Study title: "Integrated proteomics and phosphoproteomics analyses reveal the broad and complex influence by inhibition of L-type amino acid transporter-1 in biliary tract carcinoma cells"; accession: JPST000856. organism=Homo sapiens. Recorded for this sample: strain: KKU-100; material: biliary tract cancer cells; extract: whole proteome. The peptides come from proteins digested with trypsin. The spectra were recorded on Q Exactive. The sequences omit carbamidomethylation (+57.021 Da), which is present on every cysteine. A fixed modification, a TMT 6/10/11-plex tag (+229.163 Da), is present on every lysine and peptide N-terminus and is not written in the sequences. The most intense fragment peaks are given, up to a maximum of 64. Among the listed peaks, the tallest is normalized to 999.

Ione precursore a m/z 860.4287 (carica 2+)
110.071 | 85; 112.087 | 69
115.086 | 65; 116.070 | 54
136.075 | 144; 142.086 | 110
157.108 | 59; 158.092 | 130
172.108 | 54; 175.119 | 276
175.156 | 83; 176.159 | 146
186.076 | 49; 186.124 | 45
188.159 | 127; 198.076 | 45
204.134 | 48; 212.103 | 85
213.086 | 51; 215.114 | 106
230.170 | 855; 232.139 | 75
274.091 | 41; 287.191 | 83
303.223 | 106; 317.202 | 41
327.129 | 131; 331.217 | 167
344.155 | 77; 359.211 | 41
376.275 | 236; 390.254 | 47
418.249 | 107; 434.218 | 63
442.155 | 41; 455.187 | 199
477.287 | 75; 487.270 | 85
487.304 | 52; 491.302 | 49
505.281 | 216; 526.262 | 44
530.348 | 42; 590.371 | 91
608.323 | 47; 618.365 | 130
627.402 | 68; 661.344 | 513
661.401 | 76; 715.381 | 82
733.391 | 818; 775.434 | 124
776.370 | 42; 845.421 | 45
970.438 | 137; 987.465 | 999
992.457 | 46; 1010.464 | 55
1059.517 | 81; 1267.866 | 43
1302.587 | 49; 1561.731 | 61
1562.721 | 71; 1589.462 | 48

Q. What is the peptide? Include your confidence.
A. TSSLDPNDQVAMGR (firm)

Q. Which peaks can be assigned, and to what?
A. 987.465 y9 | 230.170 cleaved tag | 733.391 b5 | 661.344 y6 | 175.119 y1 | 505.281 b3 | 455.187 int. PNDQ | 331.217 b1 | 970.438 y9-NH3 | 327.129 int. DPN | 618.365 b4 | 158.092 y1-NH3 | 418.249 b2 | 303.223 a1 | 215.114 y2-NH3 | 590.371 a4 | 487.270 b3-H2O | 212.103 int. PN | 715.381 b5-H2O | 1059.517 b8 | 232.139 y2 | 477.287 a3 | 112.087 imm R-NH3 | 434.218 y4 | 157.108 y1-H2O | 213.086 int. DP | 390.254 a2 | 776.370 y7 | 442.155 int. DPND

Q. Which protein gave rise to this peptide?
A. Protein AATF (AATF, Q9NY61), residues 476 to 489.

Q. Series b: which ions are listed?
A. b1, b2, b3, b4, b5 and b8.

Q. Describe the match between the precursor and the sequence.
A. Using the theoretical m/z of 860.4303, one obtains an error of -1.9 ppm.